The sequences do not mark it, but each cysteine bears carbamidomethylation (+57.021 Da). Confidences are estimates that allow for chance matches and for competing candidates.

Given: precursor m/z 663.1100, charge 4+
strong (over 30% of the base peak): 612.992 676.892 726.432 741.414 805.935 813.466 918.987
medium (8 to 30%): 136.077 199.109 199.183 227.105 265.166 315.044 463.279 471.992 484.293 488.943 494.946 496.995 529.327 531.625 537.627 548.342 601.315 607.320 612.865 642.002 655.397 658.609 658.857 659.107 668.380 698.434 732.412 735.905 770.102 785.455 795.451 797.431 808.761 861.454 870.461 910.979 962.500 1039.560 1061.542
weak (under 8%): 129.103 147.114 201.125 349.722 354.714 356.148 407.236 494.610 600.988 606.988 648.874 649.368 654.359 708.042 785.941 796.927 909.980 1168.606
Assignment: KRILGSASPEEEQEKPILDRPTR - 0.90
Mods: none; Molecular formula: C113H193N35O38; Calculated monoisotopic mass: 2648.4246 Da; Share of listed intensity explained: 58%; Species: Homo sapiens
Annotation:
* 529.327 = y4
* 265.166 = y4^2
* 484.293 = y8^2
* 548.342 = y9^2
* 612.865 = y10^2
* 676.892 = y11^2
* 741.414 = y12^2
* 494.610 = y12^3
* 805.935 = y13^2
* 537.627 = y13^3
* 870.461 = y14^2
* 918.987 = y15^2
* 612.992 = y15^3
* 962.500 = y16^2
* 642.002 = y16^3
* 668.380 = y11-17^2
* 732.412 = y12-18^2
* 796.927 = y13-18^2
* 797.431 = y13-17^2
* 861.454 = y14-18^2
* 909.980 = y15-18^2
* 1061.542 = y19-17^2
* 658.857 = prec-17^4
* 199.109 = int(PT)
* 227.105 = int(PE)
* 356.148 = int(PEE)
* 494.946 = y12^3+i
* 659.107 = prec-17^4+i

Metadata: Species: Homo sapiens. Digested with trypsin. Spectra were acquired by HCD fragmentation.